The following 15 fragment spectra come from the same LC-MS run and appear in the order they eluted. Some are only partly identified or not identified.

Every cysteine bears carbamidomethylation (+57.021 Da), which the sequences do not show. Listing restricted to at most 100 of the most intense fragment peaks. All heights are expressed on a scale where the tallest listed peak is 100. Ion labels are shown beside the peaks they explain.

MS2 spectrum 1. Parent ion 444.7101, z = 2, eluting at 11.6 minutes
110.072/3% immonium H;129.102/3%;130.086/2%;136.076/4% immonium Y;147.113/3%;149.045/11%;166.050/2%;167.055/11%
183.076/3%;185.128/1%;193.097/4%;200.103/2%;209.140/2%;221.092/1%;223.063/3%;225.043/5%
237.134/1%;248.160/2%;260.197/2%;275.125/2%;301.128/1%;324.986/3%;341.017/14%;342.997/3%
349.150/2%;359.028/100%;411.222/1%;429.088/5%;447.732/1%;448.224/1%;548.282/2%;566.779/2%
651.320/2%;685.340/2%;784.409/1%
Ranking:
- MPAHYGGR: toss-up

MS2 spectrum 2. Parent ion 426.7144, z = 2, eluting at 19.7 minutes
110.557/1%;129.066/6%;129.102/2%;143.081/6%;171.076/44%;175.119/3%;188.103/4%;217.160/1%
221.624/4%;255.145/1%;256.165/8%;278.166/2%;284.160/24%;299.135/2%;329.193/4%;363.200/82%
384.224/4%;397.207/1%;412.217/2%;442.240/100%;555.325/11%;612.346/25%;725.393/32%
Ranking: no peptide assigned

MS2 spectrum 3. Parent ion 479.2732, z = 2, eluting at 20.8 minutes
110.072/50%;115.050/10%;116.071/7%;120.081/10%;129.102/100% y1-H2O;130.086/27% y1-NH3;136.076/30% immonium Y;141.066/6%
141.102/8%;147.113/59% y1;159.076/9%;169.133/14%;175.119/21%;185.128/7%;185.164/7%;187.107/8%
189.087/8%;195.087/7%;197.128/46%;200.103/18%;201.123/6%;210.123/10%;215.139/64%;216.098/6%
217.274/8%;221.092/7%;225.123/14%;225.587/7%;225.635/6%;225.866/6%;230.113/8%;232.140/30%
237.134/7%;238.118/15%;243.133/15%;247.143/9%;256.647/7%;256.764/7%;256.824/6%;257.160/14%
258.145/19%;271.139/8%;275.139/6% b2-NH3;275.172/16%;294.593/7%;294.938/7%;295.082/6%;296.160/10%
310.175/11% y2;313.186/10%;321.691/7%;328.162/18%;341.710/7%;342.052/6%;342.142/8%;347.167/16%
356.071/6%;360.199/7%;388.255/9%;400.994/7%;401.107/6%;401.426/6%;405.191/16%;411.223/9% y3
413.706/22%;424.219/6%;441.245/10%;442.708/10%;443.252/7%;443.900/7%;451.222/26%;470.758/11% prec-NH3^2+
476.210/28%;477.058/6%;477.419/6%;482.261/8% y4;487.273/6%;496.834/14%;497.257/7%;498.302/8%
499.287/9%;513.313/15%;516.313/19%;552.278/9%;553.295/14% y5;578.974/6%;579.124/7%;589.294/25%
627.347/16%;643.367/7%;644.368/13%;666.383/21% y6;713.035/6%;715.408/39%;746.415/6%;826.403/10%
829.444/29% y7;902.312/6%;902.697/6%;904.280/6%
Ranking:
- KYLAATYK: near certain
Calculated mass: 956.5331 Da
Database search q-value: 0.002
Taxon: Phaffia rhodozyma
Probably mixed in: ELAQQIQK, charge 2, m/z 479.27; its peaks: b2 = 243.133; y2 = 275.172; y3 = 388.255; y4 = 516.313; y5 = 644.368; y6 = 715.408

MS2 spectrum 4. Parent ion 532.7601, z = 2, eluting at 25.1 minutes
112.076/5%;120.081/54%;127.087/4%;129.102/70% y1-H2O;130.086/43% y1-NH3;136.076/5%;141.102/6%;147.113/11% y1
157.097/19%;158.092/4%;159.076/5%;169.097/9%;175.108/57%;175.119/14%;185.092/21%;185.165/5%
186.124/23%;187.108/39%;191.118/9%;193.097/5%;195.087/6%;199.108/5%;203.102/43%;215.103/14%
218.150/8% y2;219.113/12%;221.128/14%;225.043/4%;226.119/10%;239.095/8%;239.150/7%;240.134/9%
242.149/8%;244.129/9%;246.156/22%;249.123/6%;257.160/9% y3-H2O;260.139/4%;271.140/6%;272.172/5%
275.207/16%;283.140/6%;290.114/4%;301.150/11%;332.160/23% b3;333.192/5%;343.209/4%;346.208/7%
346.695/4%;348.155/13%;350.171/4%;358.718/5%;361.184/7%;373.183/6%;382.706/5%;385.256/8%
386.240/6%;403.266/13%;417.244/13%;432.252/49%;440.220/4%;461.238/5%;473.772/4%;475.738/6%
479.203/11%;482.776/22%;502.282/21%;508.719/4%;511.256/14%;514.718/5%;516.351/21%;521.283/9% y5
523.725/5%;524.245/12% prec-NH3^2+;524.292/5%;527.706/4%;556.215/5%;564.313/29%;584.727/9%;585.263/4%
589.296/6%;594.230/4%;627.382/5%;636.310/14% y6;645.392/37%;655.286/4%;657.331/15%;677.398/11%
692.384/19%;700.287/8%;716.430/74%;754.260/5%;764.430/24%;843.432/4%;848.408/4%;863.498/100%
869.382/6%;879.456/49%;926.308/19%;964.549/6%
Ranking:
- MISPDM(ox)VGAK: toss-up
Probably mixed in: TTFAEIQKK, charge 2, m/z 533.30; its peaks: b2 = 203.102; y2 = 275.207; b3 = 350.171; y3 = 403.266; y4 = 516.351; y5 = 645.392; y6 = 716.430; y7 = 863.498; y8 = 964.549

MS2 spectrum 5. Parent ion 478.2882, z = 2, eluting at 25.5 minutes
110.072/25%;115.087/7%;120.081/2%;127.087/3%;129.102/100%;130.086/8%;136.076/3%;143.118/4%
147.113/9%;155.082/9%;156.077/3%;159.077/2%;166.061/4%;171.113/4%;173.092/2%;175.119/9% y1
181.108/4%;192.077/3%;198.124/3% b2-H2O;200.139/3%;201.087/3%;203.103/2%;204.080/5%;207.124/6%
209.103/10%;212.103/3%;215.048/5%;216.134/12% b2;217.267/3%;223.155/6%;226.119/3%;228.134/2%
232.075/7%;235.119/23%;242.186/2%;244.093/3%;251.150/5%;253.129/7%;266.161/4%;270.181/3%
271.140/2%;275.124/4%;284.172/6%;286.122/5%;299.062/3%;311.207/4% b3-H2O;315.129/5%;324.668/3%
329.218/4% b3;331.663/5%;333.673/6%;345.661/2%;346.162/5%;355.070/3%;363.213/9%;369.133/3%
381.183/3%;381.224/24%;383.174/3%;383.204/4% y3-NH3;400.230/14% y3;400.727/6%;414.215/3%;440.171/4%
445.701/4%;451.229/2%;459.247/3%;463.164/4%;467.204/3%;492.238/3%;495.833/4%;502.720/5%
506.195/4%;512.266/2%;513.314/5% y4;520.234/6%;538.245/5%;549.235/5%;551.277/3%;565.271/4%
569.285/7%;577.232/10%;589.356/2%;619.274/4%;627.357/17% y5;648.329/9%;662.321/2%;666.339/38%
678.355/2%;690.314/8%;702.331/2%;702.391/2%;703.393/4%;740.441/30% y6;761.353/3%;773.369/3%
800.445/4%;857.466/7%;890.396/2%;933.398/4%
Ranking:
- SKLNLPQR: likely

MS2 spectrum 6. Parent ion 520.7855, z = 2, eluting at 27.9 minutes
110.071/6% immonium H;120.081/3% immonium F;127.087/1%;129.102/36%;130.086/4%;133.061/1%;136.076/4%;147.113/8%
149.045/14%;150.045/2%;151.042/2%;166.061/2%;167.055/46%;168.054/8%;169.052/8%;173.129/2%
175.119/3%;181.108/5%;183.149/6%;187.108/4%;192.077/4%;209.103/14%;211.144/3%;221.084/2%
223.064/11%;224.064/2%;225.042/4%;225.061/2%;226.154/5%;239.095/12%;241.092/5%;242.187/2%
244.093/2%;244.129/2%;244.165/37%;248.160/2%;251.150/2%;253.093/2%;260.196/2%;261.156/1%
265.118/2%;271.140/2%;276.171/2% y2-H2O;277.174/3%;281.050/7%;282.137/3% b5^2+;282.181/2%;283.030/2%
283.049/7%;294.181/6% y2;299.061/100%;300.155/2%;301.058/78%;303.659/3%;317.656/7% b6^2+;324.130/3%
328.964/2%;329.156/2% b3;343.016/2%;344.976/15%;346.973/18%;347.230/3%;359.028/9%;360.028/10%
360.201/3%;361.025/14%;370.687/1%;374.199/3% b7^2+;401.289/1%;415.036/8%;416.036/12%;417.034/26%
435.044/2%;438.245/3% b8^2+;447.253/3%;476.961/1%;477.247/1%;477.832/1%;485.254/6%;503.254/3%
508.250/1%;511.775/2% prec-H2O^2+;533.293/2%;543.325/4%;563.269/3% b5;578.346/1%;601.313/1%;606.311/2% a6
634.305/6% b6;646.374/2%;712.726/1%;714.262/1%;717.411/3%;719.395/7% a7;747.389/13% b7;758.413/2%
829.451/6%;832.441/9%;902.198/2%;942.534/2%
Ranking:
- GDRPHALKF: long shot
Probably mixed in: AHDALADSLK, charge 2, m/z 520.77; its peaks: y1 = 147.113; b2 = 209.103; y2 = 260.196; b3 = 324.130; y3 = 347.230; b5 = 508.250; y5 = 533.293; y6 = 646.374; y7 = 717.411; y8 = 832.441

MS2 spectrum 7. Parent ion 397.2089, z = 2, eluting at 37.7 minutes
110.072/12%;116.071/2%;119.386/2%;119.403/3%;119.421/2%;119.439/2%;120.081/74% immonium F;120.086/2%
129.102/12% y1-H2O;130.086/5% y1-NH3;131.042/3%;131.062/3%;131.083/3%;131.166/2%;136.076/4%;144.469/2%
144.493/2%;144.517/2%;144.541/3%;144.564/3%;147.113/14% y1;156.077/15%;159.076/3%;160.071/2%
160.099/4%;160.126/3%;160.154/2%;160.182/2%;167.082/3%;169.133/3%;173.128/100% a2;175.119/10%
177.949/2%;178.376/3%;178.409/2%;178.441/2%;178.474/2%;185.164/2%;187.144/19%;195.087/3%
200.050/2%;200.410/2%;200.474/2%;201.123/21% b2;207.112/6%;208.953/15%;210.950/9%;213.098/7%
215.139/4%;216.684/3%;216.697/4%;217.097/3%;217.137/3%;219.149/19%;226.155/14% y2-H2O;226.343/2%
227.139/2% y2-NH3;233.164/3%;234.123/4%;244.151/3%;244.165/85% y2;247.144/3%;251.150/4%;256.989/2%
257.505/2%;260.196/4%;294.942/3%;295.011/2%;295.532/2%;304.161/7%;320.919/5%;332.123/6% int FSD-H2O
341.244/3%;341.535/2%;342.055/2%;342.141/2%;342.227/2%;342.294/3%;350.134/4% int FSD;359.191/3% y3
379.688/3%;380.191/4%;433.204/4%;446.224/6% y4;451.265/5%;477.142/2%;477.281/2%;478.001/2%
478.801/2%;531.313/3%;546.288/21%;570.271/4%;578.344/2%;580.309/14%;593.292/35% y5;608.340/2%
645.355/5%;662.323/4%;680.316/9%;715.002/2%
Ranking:
- SLFSDPK: very likely
Calculated mass: 792.4018 Da
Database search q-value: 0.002
Taxon: Phaffia rhodozyma

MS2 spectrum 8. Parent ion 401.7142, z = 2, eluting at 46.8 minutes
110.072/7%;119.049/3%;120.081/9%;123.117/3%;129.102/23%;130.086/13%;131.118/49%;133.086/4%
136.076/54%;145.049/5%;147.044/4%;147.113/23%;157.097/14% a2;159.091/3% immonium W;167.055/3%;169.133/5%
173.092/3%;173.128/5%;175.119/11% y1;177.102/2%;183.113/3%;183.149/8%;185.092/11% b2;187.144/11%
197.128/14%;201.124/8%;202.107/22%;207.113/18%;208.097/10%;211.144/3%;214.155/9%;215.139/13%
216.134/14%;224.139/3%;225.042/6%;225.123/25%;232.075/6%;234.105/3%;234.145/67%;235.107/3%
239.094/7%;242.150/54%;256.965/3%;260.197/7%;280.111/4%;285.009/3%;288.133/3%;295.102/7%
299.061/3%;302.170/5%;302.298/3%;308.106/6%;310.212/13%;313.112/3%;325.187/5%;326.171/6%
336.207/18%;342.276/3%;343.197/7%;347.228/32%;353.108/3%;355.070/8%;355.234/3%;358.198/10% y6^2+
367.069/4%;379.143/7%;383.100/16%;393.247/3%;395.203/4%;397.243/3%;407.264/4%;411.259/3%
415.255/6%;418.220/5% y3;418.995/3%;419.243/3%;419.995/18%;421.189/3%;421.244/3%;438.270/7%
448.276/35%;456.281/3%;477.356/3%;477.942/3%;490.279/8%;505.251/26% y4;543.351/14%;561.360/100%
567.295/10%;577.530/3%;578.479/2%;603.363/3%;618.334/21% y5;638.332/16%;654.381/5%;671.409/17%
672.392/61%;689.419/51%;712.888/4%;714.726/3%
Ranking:
- SPLSGWR: likely
Probably mixed in: IQLTLSK, charge 2, m/z 401.76; its peaks: y1 = 147.113; y2 = 234.145; b2 = 242.150; y3 = 347.228; b3 = 355.234; y4 = 448.276; b4 = 456.281; y5 = 561.360; y6 = 689.419

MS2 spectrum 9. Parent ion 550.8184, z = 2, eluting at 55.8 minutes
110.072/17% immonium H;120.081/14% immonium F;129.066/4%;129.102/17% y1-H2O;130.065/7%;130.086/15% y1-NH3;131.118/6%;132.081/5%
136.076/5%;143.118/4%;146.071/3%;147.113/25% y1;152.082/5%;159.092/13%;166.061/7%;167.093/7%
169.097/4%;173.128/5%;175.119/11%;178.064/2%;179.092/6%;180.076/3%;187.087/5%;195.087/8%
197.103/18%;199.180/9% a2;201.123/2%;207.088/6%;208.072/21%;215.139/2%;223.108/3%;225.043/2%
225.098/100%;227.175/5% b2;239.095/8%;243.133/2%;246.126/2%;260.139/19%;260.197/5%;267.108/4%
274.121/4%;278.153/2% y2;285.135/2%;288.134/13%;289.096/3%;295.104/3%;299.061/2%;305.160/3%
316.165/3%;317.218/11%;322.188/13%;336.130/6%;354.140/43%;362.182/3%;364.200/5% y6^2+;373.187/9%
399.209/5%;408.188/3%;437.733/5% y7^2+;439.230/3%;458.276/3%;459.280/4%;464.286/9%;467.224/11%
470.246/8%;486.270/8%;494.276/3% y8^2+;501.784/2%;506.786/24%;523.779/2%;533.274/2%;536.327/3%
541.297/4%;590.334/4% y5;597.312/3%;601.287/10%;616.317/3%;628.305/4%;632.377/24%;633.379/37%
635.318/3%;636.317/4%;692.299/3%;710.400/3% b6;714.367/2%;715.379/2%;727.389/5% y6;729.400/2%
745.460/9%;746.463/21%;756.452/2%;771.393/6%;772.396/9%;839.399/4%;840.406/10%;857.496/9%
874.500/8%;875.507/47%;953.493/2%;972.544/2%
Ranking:
- ILFHQALMK: very likely
Calculated mass: 1099.6212 Da
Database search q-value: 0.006
Taxon: Phaffia rhodozyma
Probably mixed in: SHELPAFGIK, charge 2, m/z 549.80; its peaks: b2 = 225.098; y2 = 260.197; y3 = 317.218; b3 = 354.140; y4 = 464.286; b4 = 467.224; y6 = 632.377; b6 = 635.318; y7 = 745.460; b8 = 839.399; y8 = 874.500

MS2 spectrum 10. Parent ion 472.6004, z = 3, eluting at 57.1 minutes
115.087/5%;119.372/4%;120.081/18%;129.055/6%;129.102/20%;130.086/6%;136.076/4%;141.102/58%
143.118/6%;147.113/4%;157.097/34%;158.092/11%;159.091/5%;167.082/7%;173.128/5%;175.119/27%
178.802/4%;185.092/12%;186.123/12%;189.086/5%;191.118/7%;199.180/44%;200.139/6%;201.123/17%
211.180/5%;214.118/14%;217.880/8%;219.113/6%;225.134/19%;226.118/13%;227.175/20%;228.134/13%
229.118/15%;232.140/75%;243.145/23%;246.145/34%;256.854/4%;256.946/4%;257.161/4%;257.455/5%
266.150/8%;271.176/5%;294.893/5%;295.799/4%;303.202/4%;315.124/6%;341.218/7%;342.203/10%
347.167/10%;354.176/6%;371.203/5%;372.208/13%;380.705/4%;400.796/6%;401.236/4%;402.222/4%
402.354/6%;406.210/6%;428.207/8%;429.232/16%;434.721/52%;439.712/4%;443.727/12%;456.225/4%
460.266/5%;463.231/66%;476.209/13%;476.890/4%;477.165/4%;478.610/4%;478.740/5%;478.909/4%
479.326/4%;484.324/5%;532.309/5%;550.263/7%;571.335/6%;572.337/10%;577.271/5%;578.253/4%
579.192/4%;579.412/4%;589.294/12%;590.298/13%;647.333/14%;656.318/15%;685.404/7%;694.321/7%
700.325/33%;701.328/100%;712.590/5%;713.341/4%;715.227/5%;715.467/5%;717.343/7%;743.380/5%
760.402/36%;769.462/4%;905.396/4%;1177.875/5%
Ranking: not identified

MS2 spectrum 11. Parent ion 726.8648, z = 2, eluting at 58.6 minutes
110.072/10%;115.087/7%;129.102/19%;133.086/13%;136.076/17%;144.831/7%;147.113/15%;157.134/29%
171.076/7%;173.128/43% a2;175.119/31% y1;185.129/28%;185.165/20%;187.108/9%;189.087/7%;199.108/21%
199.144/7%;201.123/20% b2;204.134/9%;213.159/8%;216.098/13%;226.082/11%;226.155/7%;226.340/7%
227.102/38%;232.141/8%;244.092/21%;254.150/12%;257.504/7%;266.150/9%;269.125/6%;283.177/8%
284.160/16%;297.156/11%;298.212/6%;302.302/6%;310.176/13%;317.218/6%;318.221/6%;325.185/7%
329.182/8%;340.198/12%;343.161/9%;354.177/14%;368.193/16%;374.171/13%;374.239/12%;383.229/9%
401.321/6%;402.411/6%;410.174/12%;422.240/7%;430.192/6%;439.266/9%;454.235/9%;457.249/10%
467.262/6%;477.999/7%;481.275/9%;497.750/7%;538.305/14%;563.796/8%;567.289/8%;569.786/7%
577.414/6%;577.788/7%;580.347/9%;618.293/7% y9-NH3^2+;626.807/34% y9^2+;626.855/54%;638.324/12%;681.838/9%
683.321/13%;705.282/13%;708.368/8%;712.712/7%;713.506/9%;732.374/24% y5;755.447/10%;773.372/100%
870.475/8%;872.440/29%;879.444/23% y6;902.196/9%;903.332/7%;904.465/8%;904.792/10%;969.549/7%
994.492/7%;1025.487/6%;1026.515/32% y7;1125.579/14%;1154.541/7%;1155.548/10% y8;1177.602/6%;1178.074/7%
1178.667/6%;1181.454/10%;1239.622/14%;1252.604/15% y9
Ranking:
- SIPEFFSNK(gg)NR: very likely
Calculated mass: 1451.7157 Da
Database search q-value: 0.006
Taxon: Phaffia rhodozyma

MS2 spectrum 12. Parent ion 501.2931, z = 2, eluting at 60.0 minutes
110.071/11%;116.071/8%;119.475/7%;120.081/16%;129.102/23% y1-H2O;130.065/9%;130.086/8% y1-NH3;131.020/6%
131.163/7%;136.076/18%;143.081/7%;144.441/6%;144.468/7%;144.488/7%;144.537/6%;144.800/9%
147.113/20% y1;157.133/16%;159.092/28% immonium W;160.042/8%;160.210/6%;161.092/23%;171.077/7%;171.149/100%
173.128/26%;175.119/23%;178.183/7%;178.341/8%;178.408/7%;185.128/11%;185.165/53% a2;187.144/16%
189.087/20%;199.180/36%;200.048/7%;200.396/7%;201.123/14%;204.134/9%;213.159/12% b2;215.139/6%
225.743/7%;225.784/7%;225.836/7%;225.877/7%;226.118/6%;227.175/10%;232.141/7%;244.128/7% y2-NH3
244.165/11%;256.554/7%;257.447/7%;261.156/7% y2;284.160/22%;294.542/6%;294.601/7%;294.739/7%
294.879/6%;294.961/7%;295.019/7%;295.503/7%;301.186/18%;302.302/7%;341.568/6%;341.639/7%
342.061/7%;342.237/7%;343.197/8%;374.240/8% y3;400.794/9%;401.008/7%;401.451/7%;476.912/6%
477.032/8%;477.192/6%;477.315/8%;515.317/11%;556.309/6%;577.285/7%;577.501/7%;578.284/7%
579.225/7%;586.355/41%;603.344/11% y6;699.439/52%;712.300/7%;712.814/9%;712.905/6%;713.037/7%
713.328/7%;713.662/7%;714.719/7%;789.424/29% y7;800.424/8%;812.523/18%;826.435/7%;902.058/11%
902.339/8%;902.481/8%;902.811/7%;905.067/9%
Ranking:
- VIWTGALNK: likely

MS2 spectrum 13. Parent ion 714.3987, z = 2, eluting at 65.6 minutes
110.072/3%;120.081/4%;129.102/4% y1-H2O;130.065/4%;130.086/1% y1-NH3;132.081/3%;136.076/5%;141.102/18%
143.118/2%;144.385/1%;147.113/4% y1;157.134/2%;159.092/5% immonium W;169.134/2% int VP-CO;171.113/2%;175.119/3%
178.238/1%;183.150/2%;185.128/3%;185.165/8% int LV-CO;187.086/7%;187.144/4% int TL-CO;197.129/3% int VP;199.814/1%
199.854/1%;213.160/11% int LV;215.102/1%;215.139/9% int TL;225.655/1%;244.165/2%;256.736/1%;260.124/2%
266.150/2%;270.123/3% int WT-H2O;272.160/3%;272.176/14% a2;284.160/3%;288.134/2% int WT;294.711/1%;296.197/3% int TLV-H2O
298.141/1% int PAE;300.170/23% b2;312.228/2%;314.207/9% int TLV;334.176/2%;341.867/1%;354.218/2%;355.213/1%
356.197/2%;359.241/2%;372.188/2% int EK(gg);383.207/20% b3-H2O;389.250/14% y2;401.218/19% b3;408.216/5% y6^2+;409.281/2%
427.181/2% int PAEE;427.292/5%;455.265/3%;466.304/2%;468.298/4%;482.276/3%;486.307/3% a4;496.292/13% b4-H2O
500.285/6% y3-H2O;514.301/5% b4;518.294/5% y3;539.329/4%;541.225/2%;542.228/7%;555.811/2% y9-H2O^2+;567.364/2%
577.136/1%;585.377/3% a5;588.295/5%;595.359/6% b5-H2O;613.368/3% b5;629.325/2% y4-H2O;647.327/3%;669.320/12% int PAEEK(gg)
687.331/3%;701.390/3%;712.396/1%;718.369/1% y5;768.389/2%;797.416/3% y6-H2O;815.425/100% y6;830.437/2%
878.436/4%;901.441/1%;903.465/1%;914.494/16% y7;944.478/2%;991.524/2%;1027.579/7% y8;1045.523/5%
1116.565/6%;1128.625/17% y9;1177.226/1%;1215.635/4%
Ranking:
- LWTLVPAEEK(gg)K: near certain
Calculated mass: 1426.7820 Da
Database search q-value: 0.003
Taxon: Phaffia rhodozyma

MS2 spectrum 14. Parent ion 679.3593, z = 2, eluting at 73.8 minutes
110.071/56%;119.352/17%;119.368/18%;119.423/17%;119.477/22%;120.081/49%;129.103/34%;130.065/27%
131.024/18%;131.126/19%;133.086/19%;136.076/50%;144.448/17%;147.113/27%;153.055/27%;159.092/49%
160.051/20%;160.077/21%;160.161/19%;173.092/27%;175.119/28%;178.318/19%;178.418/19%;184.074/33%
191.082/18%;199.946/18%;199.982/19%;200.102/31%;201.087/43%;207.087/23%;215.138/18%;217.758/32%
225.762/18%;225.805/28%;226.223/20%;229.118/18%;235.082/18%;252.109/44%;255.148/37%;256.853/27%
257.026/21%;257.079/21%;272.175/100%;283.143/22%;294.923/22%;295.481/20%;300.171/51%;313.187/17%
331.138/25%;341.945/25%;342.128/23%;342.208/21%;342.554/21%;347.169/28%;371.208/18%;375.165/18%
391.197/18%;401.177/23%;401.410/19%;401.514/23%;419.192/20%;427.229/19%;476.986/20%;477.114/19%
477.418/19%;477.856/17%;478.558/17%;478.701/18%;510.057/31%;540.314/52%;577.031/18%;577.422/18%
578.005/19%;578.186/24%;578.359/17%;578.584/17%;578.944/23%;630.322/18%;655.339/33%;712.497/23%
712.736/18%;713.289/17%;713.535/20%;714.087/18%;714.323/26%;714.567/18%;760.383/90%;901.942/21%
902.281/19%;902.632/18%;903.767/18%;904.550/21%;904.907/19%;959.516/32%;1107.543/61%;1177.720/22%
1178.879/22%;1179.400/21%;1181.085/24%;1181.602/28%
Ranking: none found

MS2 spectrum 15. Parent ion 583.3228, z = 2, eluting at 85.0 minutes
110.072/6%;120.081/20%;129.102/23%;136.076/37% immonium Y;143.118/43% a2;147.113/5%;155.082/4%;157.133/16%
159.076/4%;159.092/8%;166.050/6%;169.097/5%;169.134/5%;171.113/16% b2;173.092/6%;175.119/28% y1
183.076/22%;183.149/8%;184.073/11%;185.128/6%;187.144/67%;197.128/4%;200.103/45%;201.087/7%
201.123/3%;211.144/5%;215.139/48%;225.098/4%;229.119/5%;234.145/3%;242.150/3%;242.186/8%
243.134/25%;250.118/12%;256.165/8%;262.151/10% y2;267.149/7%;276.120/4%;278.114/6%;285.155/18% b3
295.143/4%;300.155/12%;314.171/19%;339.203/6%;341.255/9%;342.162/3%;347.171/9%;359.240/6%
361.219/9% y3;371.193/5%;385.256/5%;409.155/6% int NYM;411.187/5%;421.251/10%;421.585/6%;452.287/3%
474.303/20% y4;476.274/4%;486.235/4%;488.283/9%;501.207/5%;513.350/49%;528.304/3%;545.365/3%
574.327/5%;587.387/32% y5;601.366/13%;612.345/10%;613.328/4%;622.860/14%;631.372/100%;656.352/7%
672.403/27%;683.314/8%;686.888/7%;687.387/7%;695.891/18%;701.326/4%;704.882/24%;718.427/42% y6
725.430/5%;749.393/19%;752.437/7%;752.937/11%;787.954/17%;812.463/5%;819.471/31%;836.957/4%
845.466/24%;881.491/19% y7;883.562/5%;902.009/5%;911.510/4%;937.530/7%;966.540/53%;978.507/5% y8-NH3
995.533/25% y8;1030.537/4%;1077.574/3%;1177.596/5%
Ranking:
- GINYMLLVSR: near certain
Calculated mass: 1164.6325 Da
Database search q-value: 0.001
Taxon: Phaffia rhodozyma

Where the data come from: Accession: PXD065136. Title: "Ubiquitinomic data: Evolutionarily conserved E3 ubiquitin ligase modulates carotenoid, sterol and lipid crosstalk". Source species: Phaffia rhodozyma. Experimental condition: strain: CBS 6938; material: cells; time: 12 h culture; extract: K-ε-GG ubiquitin remnant peptide enrichment. The enzyme used for digestion was trypsin. Fragment spectra were generated by HCD and measured on Q Exactive HF-X.